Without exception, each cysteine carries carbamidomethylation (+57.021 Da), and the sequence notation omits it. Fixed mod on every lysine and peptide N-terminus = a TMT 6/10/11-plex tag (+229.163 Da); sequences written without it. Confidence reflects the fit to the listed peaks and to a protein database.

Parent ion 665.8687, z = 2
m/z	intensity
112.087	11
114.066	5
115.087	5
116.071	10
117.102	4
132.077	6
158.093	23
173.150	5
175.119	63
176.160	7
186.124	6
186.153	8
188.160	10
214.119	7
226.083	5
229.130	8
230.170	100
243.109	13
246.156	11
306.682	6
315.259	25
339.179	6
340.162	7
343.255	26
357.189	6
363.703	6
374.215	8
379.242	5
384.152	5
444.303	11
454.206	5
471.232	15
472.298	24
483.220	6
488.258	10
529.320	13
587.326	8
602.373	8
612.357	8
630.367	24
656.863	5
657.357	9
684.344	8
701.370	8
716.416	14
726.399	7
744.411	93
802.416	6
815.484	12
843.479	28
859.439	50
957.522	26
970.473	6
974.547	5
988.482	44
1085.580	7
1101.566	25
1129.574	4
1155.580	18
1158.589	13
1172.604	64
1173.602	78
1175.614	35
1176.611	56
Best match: LEGTNVNQAR
Certainty: high
Bonds covered: 9 of 9
Annotation:
imm(R-NH3): 112.087
y1-NH3: 158.093
y1: 175.119
internal NV-CO: 186.124
internal NV: 214.119
y2-NH3: 229.130
cleaved tag: 230.170
internal NQ: 243.109
y2: 246.156
a1: 315.259
b1: 343.255
y3-NH3: 357.189
y3: 374.215
a2: 444.303
y4-NH3: 471.232
b2: 472.298
y4: 488.258
b3: 529.320
y5: 587.326
a4: 602.373
b4-H2O: 612.357
b4: 630.367
prec-H2O^2+: 656.863
prec-NH3^2+: 657.357
y6-NH3: 684.344
y6: 701.370
a5: 716.416
b5-H2O: 726.399
b5: 744.411
y7: 802.416
a6: 815.484
b6: 843.479
y8: 859.439
b7: 957.522
y9-H2O: 970.473
y9: 988.482
b8: 1085.580

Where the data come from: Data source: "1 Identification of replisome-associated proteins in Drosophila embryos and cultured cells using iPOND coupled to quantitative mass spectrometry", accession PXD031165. The biological source of the sample is Drosophila melanogaster. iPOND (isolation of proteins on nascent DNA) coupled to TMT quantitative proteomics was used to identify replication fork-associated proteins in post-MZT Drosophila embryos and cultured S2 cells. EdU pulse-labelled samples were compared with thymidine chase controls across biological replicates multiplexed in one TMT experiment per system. The peptides come from proteins digested with trypsin. Ions fragmented via HCD.